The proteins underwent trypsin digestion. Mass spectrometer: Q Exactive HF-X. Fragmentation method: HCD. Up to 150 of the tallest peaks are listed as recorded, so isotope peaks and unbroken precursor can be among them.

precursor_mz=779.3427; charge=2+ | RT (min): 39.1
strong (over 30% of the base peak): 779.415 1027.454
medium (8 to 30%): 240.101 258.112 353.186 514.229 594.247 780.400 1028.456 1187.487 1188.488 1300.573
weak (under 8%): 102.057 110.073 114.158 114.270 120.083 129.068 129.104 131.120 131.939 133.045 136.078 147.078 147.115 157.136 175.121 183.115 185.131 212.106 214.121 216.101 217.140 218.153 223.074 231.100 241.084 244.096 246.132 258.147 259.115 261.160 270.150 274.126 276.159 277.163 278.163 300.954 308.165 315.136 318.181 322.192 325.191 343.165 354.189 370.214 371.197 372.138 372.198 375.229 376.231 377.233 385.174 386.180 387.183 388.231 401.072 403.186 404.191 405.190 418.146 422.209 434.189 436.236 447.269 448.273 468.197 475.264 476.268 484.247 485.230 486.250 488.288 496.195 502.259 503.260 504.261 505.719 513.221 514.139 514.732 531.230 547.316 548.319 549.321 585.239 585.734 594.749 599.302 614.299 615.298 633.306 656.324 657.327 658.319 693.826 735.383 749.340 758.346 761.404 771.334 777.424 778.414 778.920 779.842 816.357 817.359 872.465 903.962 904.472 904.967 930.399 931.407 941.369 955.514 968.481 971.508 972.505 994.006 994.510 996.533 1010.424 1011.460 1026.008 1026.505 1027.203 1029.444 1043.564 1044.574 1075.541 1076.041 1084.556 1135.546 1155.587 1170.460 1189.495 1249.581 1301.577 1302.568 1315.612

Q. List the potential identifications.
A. {"EQIC(cam)PNC(cam)GYNFR": "near certain"}

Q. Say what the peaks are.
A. y1 (175.121), y2 (322.192), y3 (436.236), y4 (599.302), y5 (656.324), y6 (816.357), y7 (930.399), y8 (1027.454), y8^2+ (514.229), y9 (1187.487), y9^2+ (594.247), y10 (1300.573), b2 (258.112), b3 (371.197), b4 (531.230), y8-NH3 (1010.424), y8-NH3^2+ (505.719), y9-NH3 (1170.460), y9-NH3^2+ (585.734), b2-H2O (240.101), b2-NH3 (241.084), b3-H2O (353.186), b4-H2O (513.221), b8-H2O (941.369), a1 (102.057), PN internal (212.106), IC(cam)-CO internal (246.132), IC(cam) internal (274.126), C(cam)PN internal (372.138), imm. F (120.083), imm. C(cam) (133.045), imm. Y (136.078), b2 13C (259.115), b3-H2O 13C (354.189), b3 13C (372.198), y8^2+ 13C (514.732), y9^2+ 13C (594.749), y5 13C (657.327), y6 13C (817.359), y7 13C (931.407), y8 13C (1028.456), y9 13C (1188.488), y9 13C2 (1189.495), y10 13C (1301.577)

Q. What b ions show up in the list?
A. b2, b3 and b4.

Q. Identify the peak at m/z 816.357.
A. That peak, m/z 816.357, is y6: the last 6 residues (CGYNFR), charge 1+.

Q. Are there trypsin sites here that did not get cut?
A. No.

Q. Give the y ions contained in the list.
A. y1, y2, y3, y4, y5, y6, y7, y8, y9 and y10.